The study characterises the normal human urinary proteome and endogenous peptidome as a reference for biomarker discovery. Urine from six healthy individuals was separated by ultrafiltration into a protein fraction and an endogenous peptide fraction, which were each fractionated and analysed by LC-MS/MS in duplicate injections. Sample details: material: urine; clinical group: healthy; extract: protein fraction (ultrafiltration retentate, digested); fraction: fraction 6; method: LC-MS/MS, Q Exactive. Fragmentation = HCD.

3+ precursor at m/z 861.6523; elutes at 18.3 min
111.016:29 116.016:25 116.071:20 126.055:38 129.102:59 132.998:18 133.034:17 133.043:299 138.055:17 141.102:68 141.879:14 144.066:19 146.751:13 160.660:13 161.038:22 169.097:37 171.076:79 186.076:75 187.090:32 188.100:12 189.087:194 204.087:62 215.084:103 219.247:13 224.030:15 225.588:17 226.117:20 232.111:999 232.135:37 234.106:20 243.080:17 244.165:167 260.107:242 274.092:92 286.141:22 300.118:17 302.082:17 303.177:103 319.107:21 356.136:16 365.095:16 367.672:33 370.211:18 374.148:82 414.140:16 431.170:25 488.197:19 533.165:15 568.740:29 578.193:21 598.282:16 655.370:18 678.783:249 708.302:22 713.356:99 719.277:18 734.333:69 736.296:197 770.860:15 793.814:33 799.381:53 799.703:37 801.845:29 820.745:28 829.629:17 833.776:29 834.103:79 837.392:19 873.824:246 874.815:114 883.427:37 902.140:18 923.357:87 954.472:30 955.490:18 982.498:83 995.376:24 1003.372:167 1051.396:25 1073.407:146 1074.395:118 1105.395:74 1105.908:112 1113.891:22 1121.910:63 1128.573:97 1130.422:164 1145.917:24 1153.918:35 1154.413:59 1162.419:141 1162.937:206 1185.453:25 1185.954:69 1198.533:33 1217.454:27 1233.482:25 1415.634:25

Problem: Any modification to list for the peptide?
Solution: Yes: carbamidomethylation on C1, oxidation on M5, carbamidomethylation on C6, carbamidomethylation on C8 and carbamidomethylation on C17.

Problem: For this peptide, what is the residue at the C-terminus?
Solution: It is glutamine (Q).

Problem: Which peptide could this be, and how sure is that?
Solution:
1) C[+57.0215]VNGM[+15.9949]C[+57.0215]VC[+57.0215]DDGYTGEDC[+57.0215]RDRQ (confident, 99%)

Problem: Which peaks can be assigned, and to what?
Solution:
133.043	a1
232.111	a2
260.107	b2
303.177	y2
319.107	int(NGM[+15.9949])
356.136	b3-H2O
365.095	int(GM[+15.9949]C[+57.0215])
367.672	y5(2+)
374.148	b3
414.140	b4-NH3
431.170	b4
568.740	y9(2+)
678.783	y11(2+)
734.333	y5
736.296	y12(2+)
793.814	y13(2+)
873.824	y14(2+)
923.357	y15(2+)
1003.372	y16(2+)
1073.407	y18-CH4SO(2+)
1105.395	y18(2+)
1130.422	y19-CH4SO(2+)
1153.918	y19-NH3(2+)
1154.413	y19-NH3(2+) isotope
1162.419	y19(2+)

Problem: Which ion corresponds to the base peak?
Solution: The ion at m/z 232.111 is a2, corresponding to the first 2 residues (CV), charge 1+, minus CO.

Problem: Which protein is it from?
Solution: Tenascin (TNC, P24821), residues 480 to 500.